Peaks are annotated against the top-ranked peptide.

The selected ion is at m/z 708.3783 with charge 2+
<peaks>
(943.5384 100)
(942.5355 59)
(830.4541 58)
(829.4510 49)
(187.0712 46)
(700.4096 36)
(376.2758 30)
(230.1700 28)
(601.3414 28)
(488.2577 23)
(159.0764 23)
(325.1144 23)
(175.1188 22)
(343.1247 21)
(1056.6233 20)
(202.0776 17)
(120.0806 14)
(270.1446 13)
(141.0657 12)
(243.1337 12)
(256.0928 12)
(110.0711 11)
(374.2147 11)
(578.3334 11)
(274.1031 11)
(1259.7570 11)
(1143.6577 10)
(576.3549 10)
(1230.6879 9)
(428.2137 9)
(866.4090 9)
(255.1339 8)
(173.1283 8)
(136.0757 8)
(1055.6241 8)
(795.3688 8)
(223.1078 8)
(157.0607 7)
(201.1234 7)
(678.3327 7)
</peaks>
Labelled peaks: a2 at 159.0764, int SI-CO at 173.1283, y1 at 175.1188, b2 at 187.0712, int SI at 201.1234, int LE at 243.1337, b3-H2O at 256.0928, b3 at 274.1031, b4-H2O at 343.1247, y3 at 374.2147, y4 at 488.2577, y5 at 601.3414, y6 at 700.4096, y7 at 829.4510, y8 at 942.5355, y9 at 1055.6241
Proposed peptides:
  GESSILEVLNAQR, probability 0.99
Mods: none
Elemental formula: C59H102N18O22
Calculated monoisotopic mass: 1414.7416 Da
Precursor mass error: +0.3 ppm
Bond coverage: 10 of 12
Stretches of unproven order: G1-E2, A11-Q12

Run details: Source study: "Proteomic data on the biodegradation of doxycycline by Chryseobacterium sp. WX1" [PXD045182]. Sample organism: Chryseobacterium sp. P567. Sample conditions: strain: WX1; material: cells; time: 24 h; medium: doxycycline degradation medium. The digest was prepared with trypsin. The instrument was Orbitrap Exploris 480, and the fragmentation method was HCD.